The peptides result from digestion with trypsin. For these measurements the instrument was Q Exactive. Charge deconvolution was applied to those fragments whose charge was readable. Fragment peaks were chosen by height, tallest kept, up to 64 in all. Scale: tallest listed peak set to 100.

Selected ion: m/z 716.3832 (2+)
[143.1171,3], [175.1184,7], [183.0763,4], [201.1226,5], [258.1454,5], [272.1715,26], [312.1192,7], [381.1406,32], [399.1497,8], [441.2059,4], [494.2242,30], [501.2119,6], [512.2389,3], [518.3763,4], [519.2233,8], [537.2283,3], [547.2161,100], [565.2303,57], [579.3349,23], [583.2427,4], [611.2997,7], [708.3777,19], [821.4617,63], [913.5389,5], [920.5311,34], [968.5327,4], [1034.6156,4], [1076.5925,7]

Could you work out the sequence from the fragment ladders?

For precursor m/z 716.3832 and charge 2+: neutral mass 1430.752 Da.

y-ion ladder, read starting at the C-terminus, from H2O plus a proton (19.018):
y1 175.1184: +156.1006 = R
y2 272.1715: +97.0531 = P
y? 579.3349: +307.1634 = an unassigned stretch
y? 708.3777: +129.0428 = E
y? 821.4617: +113.0840 = L/I
y? 920.5311: +99.0694 = V
MH+ exceeds the last y ion by 511.23, corresponding to an unassigned stretch

The b-ion series, read from the N-terminus, with a start of 1.007 (one proton):
b? 183.0763: +182.0690 = an unassigned stretch
b? 312.1192: +129.0429 = E
b? 399.1497: +87.0305 = S
b? 512.2389: +113.0892 = L/I
b? 611.2997: +99.0608 = V

That gives <gap 182.0690>ESLVLE<gap 307.1634>PR; these steps do not settle the rest. L stands for leucine or isoleucine, which have the same mass.

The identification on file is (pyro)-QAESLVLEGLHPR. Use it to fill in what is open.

Gap 182.0690 -> (pyro)-QA (182.069)
Gap 307.1634 -> GLH (307.164)
Total: 1430.752 Da calculated, 1430.752 Da from the precursor.

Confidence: near certain
Marked peaks: y1 (175.1184), b2 (183.0763), int SL (201.1226), y2 (272.1715), b3 (312.1192), b4-18 (381.1406), b4 (399.1497), b5-18 (494.2242), b5 (512.2389), y5 (579.3349), b6 (611.2997), y6 (708.3777), y7 (821.4617), y8 (920.5311)